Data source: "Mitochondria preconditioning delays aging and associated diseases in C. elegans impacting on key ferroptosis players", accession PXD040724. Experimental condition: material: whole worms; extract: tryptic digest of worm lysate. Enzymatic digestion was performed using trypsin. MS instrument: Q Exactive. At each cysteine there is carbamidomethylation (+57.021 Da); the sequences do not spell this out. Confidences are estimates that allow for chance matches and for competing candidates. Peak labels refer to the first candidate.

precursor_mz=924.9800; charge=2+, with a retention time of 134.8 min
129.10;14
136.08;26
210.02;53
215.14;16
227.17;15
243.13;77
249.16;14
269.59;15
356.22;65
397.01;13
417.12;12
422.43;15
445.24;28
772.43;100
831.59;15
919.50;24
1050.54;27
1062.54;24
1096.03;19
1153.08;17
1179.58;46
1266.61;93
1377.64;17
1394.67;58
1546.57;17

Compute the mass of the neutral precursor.
Mass (neutral) 1847.945 Da, computed as (m/z − 1.00728) × 2.

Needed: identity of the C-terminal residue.
The residue is arginine (R).

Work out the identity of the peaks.
772.43 is y7+, 919.50 is y8+ +F, 1050.54 is y9+ +M, 1179.58 is y10+ +E, 1266.61 is y11+ +S, 1394.67 is y12+ +Q, 243.13 is b2+ +EL, 356.22 is b3+ +L, 1377.64 is y12-NH3+, 215.14 is a2+, 227.17 is int LL

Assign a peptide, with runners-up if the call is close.
ELLVQSEMFPLNTTAR [almost certain, 99%]